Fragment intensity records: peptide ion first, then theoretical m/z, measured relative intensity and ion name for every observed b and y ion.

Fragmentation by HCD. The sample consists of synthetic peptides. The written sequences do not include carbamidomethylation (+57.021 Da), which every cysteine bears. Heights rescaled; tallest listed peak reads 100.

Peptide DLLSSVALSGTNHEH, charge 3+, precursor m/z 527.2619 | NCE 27
156.077 / 51 = y1
229.118 / 92 = b2
285.119 / 3 = y2
342.202 / 21 = b3
391.165 / 7 = y7++
429.234 / 7 = b4
447.707 / 12 = y8++
483.225 / 21 = y9++
532.760 / 21 = y10++
536.221 / 2 = y4
576.276 / 34 = y11++
619.792 / 100 = y12++
637.269 / 6 = y5
676.334 / 93 = y13++
694.290 / 31 = y6
781.322 / 65 = y7
894.406 / 33 = y8
965.444 / 29 = y9

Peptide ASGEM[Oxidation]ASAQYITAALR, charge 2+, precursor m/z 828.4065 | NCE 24
159.076 / 3 = b2
175.119 / 21 = y1
216.098 / 2 = b3
288.203 / 24 = y2
345.140 / 19 = b4
359.240 / 40 = y3
430.277 / 34 = y4
468.269 / 1 = y8++
492.176 / 36 = b5
531.325 / 94 = y5
563.213 / 38 = b6
582.822 / 1 = y11++
644.409 / 48 = y6
650.245 / 20 = b7
656.340 / 36 = y12++
720.861 / 8 = y13++
721.282 / 19 = b8
749.372 / 20 = y14++
792.888 / 13 = y15++
807.472 / 73 = y7
849.341 / 18 = b9
935.531 / 69 = y8
1006.568 / 66 = y9
1012.404 / 15 = b10
1093.600 / 100 = y10
1125.488 / 16 = b11
1164.637 / 60 = y11
1226.536 / 5 = b12
1297.573 / 5 = b13
1311.673 / 23 = y12
1368.610 / 5 = b14
1440.715 / 1 = y13
1481.694 / 3 = b15
1497.737 / 1 = y14

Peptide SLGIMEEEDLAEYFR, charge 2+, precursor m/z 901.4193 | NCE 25
175.119 / 5 = y1
201.123 / 13 = b2
258.145 / 36 = b3
322.187 / 8 = y2
371.229 / 26 = b4
485.251 / 16 = y3
502.269 / 8 = b5
614.293 / 18 = y4
631.312 / 5 = b6
685.330 / 26 = y5
716.308 / 9 = y11++
760.355 / 5 = b7
772.851 / 5 = y12++
798.414 / 13 = y6
801.361 / 11 = y13++
913.441 / 19 = y7
1004.424 / 6 = b9
1042.484 / 28 = y8
1117.508 / 2 = b10
1171.527 / 38 = y9
1188.545 / 2 = b11
1300.569 / 59 = y10
1431.610 / 100 = y11
1544.694 / 2 = y12
1601.715 / 10 = y13

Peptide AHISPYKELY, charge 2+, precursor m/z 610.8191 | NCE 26
182.081 / 33 = y1
209.103 / 100 = b2
295.165 / 13 = y2
322.187 / 60 = b3
409.219 / 21 = b4
463.740 / 32 = b8++
520.282 / 61 = b9++
552.303 / 6 = y4
575.301 / 17 = y9++
669.336 / 14 = b6
797.430 / 9 = b7
812.419 / 36 = y6
899.451 / 61 = y7
926.473 / 17 = b8
1012.535 / 47 = y8
1039.557 / 20 = b9

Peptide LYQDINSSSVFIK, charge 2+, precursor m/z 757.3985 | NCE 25
147.113 / 18 = y1
260.197 / 11 = y2
277.155 / 38 = b2
405.213 / 22 = b3
407.265 / 25 = y3
441.240 / 1 = y8++
497.782 / 1 = y9++
506.334 / 6 = y4
520.240 / 34 = b4
593.366 / 11 = y5
619.325 / 59 = y11++
633.324 / 15 = b5
680.398 / 18 = y6
700.856 / 29 = y12++
747.367 / 5 = b6
767.430 / 31 = y7
834.399 / 2 = b7
881.473 / 100 = y8
921.431 / 1 = b8
994.557 / 31 = y9
1008.463 / 1 = b9
1107.532 / 2 = b10
1109.584 / 81 = y10
1237.642 / 60 = y11
1254.600 / 3 = b11
1367.684 / 2 = b12
1400.706 / 4 = y12

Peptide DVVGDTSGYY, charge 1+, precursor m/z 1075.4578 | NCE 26
182.081 / 5 = y1
215.103 / 39 = b2
314.171 / 33 = b3
345.145 / 23 = y2
371.193 / 19 = b4
402.166 / 13 = y3
486.219 / 37 = b5
489.198 / 12 = y4
587.267 / 98 = b6
590.246 / 31 = y5
674.299 / 32 = b7
731.321 / 62 = b8
762.294 / 30 = y7
861.362 / 68 = y8
894.384 / 100 = b9

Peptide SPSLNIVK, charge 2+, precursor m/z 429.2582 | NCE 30
147.113 / 39 = y1
185.092 / 32 = b2
246.181 / 12 = y2
272.124 / 4 = b3
385.742 / 100 = y7++
473.308 / 15 = y4
499.251 / 5 = b5
586.392 / 17 = y5
612.335 / 4 = b6
673.424 / 80 = y6
770.477 / 11 = y7

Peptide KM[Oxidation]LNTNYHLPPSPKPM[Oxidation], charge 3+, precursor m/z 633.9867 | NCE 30
166.053 / 49 = y1
263.106 / 31 = y2
336.673 / 11 = y6++
385.199 / 94 = y7++
488.254 / 11 = y4
509.742 / 80 = b8++
566.284 / 28 = b9++
575.286 / 6 = y5
672.339 / 28 = y6
718.355 / 6 = b6
769.391 / 100 = y7
812.911 / 5 = y14++
819.427 / 4 = b14++
867.953 / 3 = b15++
881.419 / 36 = b7
886.429 / 3 = y15++
1018.477 / 7 = b8
1131.562 / 15 = b9

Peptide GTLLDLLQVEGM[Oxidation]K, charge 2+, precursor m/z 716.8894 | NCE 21
147.113 / 11 = y1
272.160 / 36 = b3
351.170 / 64 = y3
385.245 / 32 = b4
480.212 / 38 = y4
500.271 / 20 = b5
579.281 / 40 = y5
581.313 / 18 = y10++
613.356 / 49 = b6
637.855 / 24 = y11++
707.339 / 85 = y6
726.440 / 42 = b7
820.423 / 80 = y7
854.498 / 28 = b8
933.507 / 34 = y8
953.567 / 23 = b9
1048.534 / 100 = y9
1082.609 / 23 = b10
1161.618 / 35 = y10
1286.666 / 10 = b12

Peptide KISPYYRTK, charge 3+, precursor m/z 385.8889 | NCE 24
147.113 / 4 = y1
242.186 / 2 = b2
248.160 / 2 = y2
284.166 / 3 = y4++
329.218 / 4 = b3
365.698 / 4 = y5++
404.262 / 9 = y3
414.224 / 78 = y6++
426.271 / 13 = b4
454.753 / 2 = b7++
457.740 / 100 = y7++
505.277 / 8 = b8++
514.282 / 52 = y8++
567.325 / 42 = y4
589.334 / 4 = b5
730.388 / 13 = y5
827.441 / 19 = y6
914.473 / 4 = y7

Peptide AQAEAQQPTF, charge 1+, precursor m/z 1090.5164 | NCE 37
166.086 / 5 = y1
200.103 / 100 = b2
267.134 / 25 = y2
271.140 / 47 = b3
364.187 / 19 = y3
400.183 / 33 = b4
471.220 / 16 = b5
599.278 / 6 = b6
727.337 / 1 = b7

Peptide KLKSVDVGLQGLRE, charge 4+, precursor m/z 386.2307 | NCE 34
148.060 / 7 = y1
209.126 / 2 = y3++
237.637 / 2 = y4++
242.186 / 5 = b2
278.694 / 1 = b5++
301.666 / 1 = y5++
304.162 / 21 = y2
336.208 / 8 = b6++
358.208 / 1 = y6++
370.281 / 2 = b3
385.742 / 4 = b7++
414.253 / 10 = b8++
417.246 / 15 = y3
457.313 / 6 = b4
470.795 / 3 = b9++
474.267 / 100 = y4
543.301 / 1 = y10++
556.382 / 3 = b5
602.326 / 10 = y5
671.409 / 9 = b6
770.477 / 2 = b7
827.499 / 17 = b8